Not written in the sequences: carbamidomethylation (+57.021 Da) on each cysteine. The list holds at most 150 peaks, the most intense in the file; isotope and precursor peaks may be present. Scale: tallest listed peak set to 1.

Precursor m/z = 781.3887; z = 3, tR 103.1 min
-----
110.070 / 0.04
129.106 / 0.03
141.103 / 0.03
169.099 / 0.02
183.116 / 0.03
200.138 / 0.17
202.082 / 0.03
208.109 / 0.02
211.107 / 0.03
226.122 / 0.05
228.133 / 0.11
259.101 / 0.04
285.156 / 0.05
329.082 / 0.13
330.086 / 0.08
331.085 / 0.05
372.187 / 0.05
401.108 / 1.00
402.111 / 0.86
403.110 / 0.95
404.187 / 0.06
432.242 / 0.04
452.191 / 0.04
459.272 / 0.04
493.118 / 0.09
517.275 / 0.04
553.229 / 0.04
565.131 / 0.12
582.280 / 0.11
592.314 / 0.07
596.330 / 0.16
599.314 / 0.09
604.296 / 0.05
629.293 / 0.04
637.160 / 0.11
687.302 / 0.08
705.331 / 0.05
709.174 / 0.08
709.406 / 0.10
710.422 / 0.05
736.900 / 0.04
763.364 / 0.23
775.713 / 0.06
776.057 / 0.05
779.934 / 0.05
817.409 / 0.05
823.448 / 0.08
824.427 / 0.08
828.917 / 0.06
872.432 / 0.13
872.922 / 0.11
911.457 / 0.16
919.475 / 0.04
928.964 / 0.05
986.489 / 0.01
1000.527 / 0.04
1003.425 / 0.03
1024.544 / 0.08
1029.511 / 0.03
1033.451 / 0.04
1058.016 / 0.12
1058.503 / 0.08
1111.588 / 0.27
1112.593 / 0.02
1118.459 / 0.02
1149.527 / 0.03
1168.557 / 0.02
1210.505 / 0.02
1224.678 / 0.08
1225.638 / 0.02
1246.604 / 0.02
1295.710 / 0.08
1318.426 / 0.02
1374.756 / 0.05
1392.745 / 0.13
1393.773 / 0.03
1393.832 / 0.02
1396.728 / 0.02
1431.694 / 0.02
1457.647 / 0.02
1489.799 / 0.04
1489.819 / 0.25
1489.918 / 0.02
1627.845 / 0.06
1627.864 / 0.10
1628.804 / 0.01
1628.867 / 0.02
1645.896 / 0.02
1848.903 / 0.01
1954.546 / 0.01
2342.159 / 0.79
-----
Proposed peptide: NLGSNISS[+79.9663]PPALSLSDLHNLGR (0.95)
Modifications: phosphorylation on S8
Elemental formula: C96H161N30O36P
Theoretical neutral mass: 2341.1427 Da
Matched intensity: 39%
Backbone bonds with an ion: 17 of 21
Order taken from the database: N1-L2, N19-R22
What each peak is: [(459.272, "y4"), (596.330, "y5"), (709.406, "y6"), (824.427, "y7"), (911.457, "y8"), (1024.544, "y9"), (1111.588, "y10"), (1224.678, "y11"), (1295.710, "y12"), (1392.745, "y13"), (1489.819, "y14"), (828.917, "y15++"), (872.432, "y16++"), (928.964, "y17++"), (1029.511, "y19++"), (1058.016, "y20++"), (228.133, "b2"), (285.156, "b3"), (372.187, "b4"), (599.314, "b6"), (1431.694, "b14"), (1374.756, "y13-H2O"), (736.900, "y14-NH3++"), (1645.896, "y16-H3PO4"), (823.448, "y16-H3PO4++"), (211.107, "b2-NH3"), (582.280, "b6-NH3"), (200.138, "a2"), (775.713, "parent-NH3+++"), (2342.159, "parent"), (110.070, "imm. H"), (1112.593, "y10 13C")]

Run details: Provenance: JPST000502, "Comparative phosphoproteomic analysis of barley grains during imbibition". Conditions of this sample: organism: Hordeum vulgare; strain: Golden Promise; material: embryo; extract: phosphopeptide enrichment (HAMMOC, titania). The protease here was trypsin. The mass spectrometer was TripleTOF 5600.